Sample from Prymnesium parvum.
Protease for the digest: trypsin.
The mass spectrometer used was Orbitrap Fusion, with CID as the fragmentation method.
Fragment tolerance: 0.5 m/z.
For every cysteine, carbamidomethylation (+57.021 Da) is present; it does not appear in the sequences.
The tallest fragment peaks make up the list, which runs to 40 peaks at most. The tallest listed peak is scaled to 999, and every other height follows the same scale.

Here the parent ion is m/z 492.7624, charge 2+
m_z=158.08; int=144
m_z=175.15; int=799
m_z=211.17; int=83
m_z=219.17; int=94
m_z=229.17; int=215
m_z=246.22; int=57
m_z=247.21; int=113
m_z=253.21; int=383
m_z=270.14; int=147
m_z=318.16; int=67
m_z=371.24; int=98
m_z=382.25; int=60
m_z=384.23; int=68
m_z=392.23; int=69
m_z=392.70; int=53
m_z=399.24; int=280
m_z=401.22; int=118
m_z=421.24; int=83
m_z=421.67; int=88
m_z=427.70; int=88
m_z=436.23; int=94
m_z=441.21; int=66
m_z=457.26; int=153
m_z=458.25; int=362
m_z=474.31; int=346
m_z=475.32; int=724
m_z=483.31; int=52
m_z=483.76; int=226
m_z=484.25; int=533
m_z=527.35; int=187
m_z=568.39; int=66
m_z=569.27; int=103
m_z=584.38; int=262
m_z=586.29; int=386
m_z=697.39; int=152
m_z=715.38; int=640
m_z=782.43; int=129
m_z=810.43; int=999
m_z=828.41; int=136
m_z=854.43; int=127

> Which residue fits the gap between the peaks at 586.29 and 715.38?
Delta = 129.09; match: glutamate (E) (residue mass 129.04).

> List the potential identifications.
IREQGPER
Confidence: 99%

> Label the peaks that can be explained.
y1 (175.15); y3 (401.22); y4 (458.25); y5 (586.29); y6 (715.38); y7++ (436.23); b2 (270.14); b3 (399.24); b4 (527.35); b5 (584.38); b7 (810.43); y1-NH3 (158.08); y3-NH3 (384.23); y4-NH3 (441.21); y5-H2O (568.39); y5-NH3 (569.27); y6-H2O (697.39); y7-NH3 (854.43); b2-NH3 (253.21); b3-NH3 (382.25); a3 (371.24); a7 (782.43); prec-H2O++ (484.25)

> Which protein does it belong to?
Uncharacterized protein (AB1Y20_013992, A0AB34IHB8), residues 98 to 105.

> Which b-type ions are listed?
b2, b3, b4, b5 and b7.